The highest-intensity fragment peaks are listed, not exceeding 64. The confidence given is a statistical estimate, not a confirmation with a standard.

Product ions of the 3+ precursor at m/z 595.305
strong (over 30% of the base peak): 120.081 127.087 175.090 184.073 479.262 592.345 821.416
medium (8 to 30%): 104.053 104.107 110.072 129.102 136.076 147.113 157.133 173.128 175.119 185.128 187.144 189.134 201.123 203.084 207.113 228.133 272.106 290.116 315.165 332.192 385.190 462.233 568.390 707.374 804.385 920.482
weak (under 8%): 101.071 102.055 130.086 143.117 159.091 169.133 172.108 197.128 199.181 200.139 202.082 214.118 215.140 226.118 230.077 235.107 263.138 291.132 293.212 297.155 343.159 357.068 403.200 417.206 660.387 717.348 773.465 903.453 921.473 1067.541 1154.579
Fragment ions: 104.053 = imm. M; 120.081 = imm. F; 172.108 = y1-NH3; 173.128 = int SI-CO; 175.090 = a2; 184.073 = int NS-H2O; 189.134 = y1; 200.139 = int LN-CO; 201.123 = int SI; 202.082 = int NS; 203.084 = b2; 207.113 = int SF-CO; 214.118 = int VN; 228.133 = int LN; 230.077 = int ND; 235.107 = int SF; 263.138 = int FE[+14.0157]-CO; 272.106 = b3-H2O; 290.116 = b3; 291.132 = int FE[+14.0157]; 315.165 = y2-NH3; 332.192 = y2; 343.159 = int NDI; 385.190 = b4-H2O; 403.200 = b4; 462.233 = y3-NH3; 479.262 = y3; 592.345 = y4; 707.374 = y5; 804.385 = y6-NH3; 821.416 = y6; 903.453 = y7-NH3; 920.482 = y7; 1067.541 = y8; 1154.579 = y9
Sequence: AMSILNSFVNDIFE[+14.0157]R[+14.0157] (prob. 0.90)
Modifications: methylation on E14 and methylation on R15
Elemental formula: C80H126N20O24S
Bond coverage: 12 of 14
Species: Neurospora crassa

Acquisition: Source species: Neurospora crassa. The peptides come from proteins digested with trypsin. Source instrument: Q Exactive.